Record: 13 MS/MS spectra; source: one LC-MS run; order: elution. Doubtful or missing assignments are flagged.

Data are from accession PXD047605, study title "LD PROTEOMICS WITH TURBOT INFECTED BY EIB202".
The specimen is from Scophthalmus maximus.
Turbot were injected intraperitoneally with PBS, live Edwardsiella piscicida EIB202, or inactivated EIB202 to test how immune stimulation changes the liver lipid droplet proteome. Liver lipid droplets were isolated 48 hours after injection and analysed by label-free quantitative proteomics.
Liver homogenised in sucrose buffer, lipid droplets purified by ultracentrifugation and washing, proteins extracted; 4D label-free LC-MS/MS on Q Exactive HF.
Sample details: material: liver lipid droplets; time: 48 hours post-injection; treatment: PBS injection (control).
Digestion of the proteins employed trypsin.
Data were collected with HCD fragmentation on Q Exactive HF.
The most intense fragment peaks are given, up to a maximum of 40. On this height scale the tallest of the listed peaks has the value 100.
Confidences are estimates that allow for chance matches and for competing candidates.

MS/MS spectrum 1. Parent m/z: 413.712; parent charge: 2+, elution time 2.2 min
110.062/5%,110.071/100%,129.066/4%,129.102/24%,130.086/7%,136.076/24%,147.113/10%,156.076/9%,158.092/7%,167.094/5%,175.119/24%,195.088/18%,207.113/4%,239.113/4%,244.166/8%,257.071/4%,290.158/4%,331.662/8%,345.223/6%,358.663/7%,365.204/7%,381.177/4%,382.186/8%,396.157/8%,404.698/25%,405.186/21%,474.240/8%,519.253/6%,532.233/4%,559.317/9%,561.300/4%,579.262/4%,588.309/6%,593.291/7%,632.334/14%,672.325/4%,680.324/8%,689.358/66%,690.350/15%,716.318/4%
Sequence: HGLQTDR
Confidence: probable
Elemental formula: C33H55N13O12
Annotation:
110.071	H immonium
158.092	y1-NH3
167.094	a2
175.119	y1
195.088	b2
290.158	b3-H2O
519.253	y4
632.334	y5
672.325	y6-NH3
689.358	y6

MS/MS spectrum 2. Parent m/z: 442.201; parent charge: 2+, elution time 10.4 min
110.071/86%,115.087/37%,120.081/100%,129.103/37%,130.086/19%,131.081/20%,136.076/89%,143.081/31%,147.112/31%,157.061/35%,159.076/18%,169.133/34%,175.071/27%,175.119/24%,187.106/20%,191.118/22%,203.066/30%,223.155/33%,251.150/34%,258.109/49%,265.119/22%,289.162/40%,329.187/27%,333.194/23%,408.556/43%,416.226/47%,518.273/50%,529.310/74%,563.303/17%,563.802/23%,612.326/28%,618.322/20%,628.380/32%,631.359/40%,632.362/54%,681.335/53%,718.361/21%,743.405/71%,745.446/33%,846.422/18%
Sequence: SDYGQWK
Confidence: confident
Elemental formula: C40H54N10O13
Annotation:
129.103	y1-H2O
130.086	y1-NH3
136.076	Y immonium
147.112	y1
175.071	a2
203.066	b2
333.194	y2
518.273	y4
681.335	y5

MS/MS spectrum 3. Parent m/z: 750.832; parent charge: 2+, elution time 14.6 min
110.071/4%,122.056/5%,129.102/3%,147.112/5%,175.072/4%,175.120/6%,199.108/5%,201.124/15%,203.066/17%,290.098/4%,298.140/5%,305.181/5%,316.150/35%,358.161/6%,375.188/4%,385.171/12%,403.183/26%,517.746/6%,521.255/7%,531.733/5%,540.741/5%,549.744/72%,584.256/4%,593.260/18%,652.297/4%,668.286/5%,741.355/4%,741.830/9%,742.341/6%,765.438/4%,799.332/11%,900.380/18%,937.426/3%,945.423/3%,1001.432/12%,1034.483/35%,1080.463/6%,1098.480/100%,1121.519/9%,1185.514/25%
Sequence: SDLSPTTMM[Oxidation]SEGTK
Confidence: possible
Lower-ranked matches: SDLSPTTM[Oxidation]MSEGTK - possible
Annotation, taking the likeliest candidate:
129.102	y1-H2O
147.112	y1
175.072	a2
199.108	internal-PT
201.124	internal-LS
203.066	b2
298.140	b3-H2O
305.181	y3
316.150	b3
375.188	a4
385.171	b4-H2O
403.183	b4
517.746	y10-CH4SO++
521.255	y5
540.741	y10-H2O++
549.744	y10++
584.256	y11-H2O++
593.260	y11++
668.286	y6
741.830	p-H2O++
799.332	y7
900.380	y8
937.426	y9-CH4SO
1001.432	y9
1034.483	y10-CH4SO
1080.463	y10-H2O
1098.480	y10
1121.519	y11-CH4SO
1185.514	y11

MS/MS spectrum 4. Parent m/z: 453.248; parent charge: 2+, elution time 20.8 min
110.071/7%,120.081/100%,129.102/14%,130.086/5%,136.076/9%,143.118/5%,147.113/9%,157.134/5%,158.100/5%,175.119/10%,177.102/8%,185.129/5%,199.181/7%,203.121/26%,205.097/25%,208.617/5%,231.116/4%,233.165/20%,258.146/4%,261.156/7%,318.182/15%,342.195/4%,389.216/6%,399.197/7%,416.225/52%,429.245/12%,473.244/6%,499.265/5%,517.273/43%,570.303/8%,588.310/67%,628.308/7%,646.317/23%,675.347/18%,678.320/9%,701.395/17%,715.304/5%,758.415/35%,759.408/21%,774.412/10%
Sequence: FGLATPGSR
Confidence: confident
Elemental formula: C40H64N12O12
Annotation:
120.081	F immonium
157.134	internal-LA-CO
175.119	y1
177.102	a2
185.129	internal-LA
205.097	b2
208.617	y4++
318.182	b3
342.195	y7-H2O++
389.216	b4
399.197	y4-NH3
416.225	y4
499.265	y5-H2O
517.273	y5
570.303	y6-H2O
588.310	y6
701.395	y7
758.415	y8

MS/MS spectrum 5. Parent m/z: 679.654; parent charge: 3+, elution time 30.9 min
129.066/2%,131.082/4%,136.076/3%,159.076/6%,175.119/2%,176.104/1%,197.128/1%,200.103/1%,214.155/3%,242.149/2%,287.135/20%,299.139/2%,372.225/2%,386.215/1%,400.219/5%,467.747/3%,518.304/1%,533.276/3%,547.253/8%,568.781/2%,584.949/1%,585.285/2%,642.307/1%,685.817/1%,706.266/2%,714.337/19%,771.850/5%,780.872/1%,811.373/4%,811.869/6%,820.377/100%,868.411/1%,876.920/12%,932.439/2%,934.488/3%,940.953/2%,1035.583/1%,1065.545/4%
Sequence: YYTELC[Carbamidomethyl]AAPGNSDVAHLR
Confidence: possible
Annotation:
136.076	Y immonium
175.119	y1
299.139	a2
533.276	y10++
1065.545	y10
Probable second peptide in the scan: SAQLPDGSFSDASSFRPNR, 3+, precursor 680.32. Ions: b2 159.076, b3 287.135, y3 386.215, b4 400.219, y8 934.488

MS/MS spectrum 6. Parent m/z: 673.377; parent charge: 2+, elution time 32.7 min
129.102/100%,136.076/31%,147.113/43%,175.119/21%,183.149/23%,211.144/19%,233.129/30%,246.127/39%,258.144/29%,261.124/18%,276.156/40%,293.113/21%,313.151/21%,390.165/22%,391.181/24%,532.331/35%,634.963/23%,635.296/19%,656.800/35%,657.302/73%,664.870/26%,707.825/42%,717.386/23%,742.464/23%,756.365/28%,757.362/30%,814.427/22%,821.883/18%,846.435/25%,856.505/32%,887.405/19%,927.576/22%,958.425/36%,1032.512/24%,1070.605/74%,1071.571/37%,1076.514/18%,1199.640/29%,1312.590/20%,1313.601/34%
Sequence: RYVLPLNVDEK
Confidence: confident
Elemental formula: C61H100N16O18
Annotation:
129.102	y1-H2O
136.076	Y immonium
147.113	y1
258.144	y2-H2O
276.156	y2
391.181	y3
532.331	b4
664.870	p-NH3++
717.386	y6
742.464	b6
814.427	y7
856.505	b7
1070.605	b9
1199.640	b10

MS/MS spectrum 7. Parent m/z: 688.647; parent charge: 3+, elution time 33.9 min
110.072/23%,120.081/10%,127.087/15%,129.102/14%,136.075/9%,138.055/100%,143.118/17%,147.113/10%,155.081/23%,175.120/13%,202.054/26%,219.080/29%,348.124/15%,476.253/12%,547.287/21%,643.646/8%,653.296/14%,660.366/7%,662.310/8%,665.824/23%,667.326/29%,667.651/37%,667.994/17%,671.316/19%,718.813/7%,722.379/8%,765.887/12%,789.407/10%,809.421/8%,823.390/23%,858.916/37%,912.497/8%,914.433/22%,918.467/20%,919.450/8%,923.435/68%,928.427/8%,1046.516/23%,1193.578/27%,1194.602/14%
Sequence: AM[Oxidation]EADSLHFQEELATAER
Confidence: confident
Elemental formula: C86H134N24O33S
Annotation:
110.072	H immonium
120.081	F immonium
155.081	b2-CH4SO
175.120	y1
219.080	b2
348.124	b3
476.253	y4
547.287	y5
660.366	y6
665.824	y11++
722.379	y12++
765.887	y13++
789.407	y7
823.390	y14++
858.916	y15++
914.433	y16-H2O++
918.467	y8
923.435	y16++
1046.516	y9
1193.578	y10

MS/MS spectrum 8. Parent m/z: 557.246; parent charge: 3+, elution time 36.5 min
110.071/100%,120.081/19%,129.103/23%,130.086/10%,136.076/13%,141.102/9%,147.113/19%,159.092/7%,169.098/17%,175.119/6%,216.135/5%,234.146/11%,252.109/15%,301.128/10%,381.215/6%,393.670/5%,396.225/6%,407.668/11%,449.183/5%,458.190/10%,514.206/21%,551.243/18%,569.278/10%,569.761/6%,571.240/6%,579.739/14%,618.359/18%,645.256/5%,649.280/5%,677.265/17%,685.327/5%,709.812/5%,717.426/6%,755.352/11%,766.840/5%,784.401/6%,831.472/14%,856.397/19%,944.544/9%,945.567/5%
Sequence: HNFDYHTWGMFSK
Confidence: confident
Elemental formula: C78H100N20O20S
Annotation:
110.071	H immonium
120.081	F immonium
129.103	y1-H2O
130.086	y1-NH3
136.076	Y immonium
147.113	y1
159.092	W immonium
216.135	y2-H2O
234.146	y2
252.109	b2
301.128	internal-YH
381.215	y3
407.668	b6++
449.183	b7-H2O++
458.190	b7++
514.206	b4
551.243	p-H2O+++
569.278	y5
569.761	y9-H2O++
579.739	b9++
645.256	b10++
677.265	b5
709.812	y11++
755.352	y6
766.840	y12++
856.397	y7

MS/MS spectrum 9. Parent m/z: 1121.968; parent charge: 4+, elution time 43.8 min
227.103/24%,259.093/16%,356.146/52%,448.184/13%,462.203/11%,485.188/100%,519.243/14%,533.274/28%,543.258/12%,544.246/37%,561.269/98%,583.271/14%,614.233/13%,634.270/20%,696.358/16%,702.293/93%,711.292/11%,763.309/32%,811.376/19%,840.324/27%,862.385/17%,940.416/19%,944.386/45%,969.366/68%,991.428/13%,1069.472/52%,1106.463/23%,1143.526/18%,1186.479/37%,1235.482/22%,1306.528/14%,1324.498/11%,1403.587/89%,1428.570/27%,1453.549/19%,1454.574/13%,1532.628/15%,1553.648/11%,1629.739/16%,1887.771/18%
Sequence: LSM[Oxidation]NVPLDEQIDEEPEEEPEEEPEEEPAEDEVEDNEEK
Confidence: probable
Elemental formula: C184H278N42O86S
Annotation:
227.103	internal-EP
259.093	internal-EE
356.146	internal-EEP
448.184	internal-SM[Oxidation]NV
462.203	b4
485.188	internal-EEPE
519.243	y4
533.274	a5
543.258	b5-H2O
544.246	b5-NH3
561.269	b5
583.271	internal-PLDEQ
634.270	y5
696.358	internal-PLDEQI
702.293	y12++
763.309	y6
862.385	y7
944.386	y16++
991.428	y8
1106.463	y9
1143.526	b10
1186.479	y20++
1235.482	y10
1306.528	y11
1403.587	y12
1428.570	y24++
1532.628	y13
1629.739	b14
1887.771	y16

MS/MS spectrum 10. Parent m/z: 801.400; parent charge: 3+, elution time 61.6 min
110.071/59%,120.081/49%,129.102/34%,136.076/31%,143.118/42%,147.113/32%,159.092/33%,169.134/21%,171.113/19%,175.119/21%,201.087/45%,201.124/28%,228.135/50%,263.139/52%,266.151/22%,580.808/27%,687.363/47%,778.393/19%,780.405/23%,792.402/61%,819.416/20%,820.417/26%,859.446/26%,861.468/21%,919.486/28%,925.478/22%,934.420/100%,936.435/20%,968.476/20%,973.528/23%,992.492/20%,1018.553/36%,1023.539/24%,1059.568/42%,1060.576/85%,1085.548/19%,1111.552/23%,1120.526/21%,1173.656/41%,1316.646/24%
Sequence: VATTISHELAHMWFGNLVTM[Oxidation]K
Confidence: probable
Elemental formula: C108H168N28O30S2
Annotation:
110.071	H immonium
120.081	F immonium
129.102	y1-H2O
143.118	a2
147.113	y1
159.092	W immonium
171.113	b2
580.808	b11++
925.478	y8
1023.539	b10
1111.552	y9

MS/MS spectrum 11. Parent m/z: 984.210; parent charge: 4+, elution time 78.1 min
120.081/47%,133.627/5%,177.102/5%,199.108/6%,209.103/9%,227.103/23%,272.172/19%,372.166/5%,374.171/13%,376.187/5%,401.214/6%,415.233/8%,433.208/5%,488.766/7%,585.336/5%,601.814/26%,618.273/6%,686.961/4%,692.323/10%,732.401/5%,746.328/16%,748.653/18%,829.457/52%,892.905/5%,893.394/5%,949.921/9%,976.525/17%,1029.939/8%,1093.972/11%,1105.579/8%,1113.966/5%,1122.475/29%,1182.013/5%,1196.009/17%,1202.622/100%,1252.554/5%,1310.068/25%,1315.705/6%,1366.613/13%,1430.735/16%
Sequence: AHYM[Oxidation]VQPLAFHTPDC[Carbamidomethyl]NC[Carbamidomethyl]QGFIDLPEFPFALEPR
Confidence: confident
Elemental formula: C179H257N45O50S3
Annotation:
120.081	F immonium
199.108	internal-TP
209.103	b2
227.103	internal-PE
272.172	y2
372.166	b3
374.171	internal-PEF
376.187	internal-FID
401.214	y3
415.233	y7++
433.208	internal-GFID
488.766	y8++
585.336	y5
601.814	y10++
618.273	b5
686.961	b17+++
732.401	y6
746.328	b6
748.653	b19+++
829.457	y7
892.905	b15++
949.921	b16++
976.525	y8
1029.939	b17++
1093.972	b18++
1113.966	b19-NH3++
1122.475	b19++
1196.009	b20++
1202.622	y10
1252.554	b21++
1310.068	b22++
1315.705	y11
1366.613	b23++
1430.735	y12

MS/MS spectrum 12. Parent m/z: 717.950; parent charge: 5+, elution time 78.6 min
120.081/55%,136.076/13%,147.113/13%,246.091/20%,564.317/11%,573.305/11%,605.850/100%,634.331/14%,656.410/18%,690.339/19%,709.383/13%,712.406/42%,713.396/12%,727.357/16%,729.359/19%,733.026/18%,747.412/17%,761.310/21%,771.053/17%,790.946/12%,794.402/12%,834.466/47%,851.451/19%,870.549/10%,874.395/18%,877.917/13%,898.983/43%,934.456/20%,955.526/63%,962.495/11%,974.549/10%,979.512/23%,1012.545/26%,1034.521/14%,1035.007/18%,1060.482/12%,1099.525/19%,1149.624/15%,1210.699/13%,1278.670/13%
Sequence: M[Oxidation]ALIQMGSVEEAIESLIEFHNHDLGENHHLR
Confidence: possible
Lower-ranked matches: MALIQM[Oxidation]GSVEEAIESLIEFHNHDLGENHHLR - unlikely
Annotation, taking the likeliest candidate:
120.081	F immonium
573.305	b5
733.026	y18+++
794.402	y20+++
877.917	y14++
934.456	y15++
1034.521	y17++

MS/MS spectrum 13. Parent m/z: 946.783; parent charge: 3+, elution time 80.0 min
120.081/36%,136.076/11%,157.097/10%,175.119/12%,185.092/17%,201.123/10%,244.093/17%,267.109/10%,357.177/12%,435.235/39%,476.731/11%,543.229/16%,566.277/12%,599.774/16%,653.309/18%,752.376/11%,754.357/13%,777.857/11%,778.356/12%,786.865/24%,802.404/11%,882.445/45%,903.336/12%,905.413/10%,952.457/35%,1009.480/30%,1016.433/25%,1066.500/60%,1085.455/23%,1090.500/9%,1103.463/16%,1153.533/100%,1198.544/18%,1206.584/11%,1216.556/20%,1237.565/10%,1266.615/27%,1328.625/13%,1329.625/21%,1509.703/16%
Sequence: EHTADDSFLSLLNEISGGPTTSMPYR
Confidence: confident
Elemental formula: C122H188N32O44S
Annotation:
120.081	F immonium
136.076	Y immonium
175.119	y1
201.123	internal-LS
244.093	internal-NE
267.109	b2
357.177	internal-LNE
435.235	y3
476.731	y8++
543.229	b10-H2O++
566.277	y4
599.774	b11-H2O++
653.309	y5
754.357	y6
777.857	b14-H2O++
778.356	b14-NH3++
786.865	b14++
952.457	y8
1009.480	y9
1016.433	b9
1066.500	y10
1085.455	b10-H2O
1103.463	b10
1153.533	y11
1198.544	b11-H2O
1216.556	b11
1266.615	y12
1329.625	b12
1509.703	y14